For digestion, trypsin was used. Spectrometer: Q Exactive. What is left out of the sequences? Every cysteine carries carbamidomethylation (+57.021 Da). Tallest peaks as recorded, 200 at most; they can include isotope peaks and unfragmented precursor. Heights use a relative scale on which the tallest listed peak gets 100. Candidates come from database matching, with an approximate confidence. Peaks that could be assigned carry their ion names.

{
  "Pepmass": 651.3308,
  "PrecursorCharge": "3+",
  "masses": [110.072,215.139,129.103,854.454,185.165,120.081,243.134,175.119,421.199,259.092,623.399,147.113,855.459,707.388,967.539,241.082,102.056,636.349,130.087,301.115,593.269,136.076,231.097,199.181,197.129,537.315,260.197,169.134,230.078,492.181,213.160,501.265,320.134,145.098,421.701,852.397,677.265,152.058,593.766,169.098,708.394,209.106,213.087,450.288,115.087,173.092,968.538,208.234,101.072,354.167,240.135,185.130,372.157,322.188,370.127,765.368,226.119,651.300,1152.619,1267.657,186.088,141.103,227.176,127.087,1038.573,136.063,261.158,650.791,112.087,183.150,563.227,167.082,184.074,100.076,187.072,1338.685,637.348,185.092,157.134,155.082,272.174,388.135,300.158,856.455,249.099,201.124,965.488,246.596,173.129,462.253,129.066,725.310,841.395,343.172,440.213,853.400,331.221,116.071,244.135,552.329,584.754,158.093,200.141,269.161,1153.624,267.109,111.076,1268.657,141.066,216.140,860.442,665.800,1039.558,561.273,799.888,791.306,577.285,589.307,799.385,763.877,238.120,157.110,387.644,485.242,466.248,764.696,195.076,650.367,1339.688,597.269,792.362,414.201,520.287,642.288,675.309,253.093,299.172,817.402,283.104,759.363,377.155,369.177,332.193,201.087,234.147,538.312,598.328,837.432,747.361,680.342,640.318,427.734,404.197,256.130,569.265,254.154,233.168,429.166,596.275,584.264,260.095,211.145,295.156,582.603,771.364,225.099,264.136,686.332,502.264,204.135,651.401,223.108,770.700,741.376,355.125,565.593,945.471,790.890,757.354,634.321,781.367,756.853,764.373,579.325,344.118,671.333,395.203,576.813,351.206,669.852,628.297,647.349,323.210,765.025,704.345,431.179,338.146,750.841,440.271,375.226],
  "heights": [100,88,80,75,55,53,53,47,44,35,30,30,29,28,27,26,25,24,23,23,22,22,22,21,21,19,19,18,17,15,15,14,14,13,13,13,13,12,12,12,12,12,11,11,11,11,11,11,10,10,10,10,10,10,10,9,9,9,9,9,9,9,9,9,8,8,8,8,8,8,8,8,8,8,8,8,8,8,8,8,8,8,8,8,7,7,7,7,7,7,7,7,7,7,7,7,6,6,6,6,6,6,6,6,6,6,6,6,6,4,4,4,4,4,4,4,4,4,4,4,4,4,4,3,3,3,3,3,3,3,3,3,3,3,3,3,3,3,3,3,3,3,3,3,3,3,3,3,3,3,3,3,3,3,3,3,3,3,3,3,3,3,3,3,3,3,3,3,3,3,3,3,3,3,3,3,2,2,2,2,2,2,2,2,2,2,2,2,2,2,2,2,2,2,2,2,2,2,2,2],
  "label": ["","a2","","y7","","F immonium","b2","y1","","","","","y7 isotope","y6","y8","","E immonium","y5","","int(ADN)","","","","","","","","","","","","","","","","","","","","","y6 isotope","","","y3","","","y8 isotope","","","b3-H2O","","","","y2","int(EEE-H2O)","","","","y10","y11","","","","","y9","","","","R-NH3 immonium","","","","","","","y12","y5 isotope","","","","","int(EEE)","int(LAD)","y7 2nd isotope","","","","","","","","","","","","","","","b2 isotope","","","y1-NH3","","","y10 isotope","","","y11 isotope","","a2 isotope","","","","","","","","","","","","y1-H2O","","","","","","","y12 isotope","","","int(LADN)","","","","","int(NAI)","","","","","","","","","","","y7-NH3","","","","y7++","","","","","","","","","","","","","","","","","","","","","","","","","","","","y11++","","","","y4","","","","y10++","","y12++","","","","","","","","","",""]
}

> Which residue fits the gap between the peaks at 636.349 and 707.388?
The gap equals 71.039 and corresponds to alanine (A), which has a residue mass of 71.037.

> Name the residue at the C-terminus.
It is arginine (R).

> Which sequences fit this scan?
IEEELADNAIFAGEKFR
Probability correct: 0.99

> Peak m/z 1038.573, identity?
The peak at m/z 1038.573 is y9: the last 9 residues (AIFAGEKFR), charge 1+.

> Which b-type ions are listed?
b2.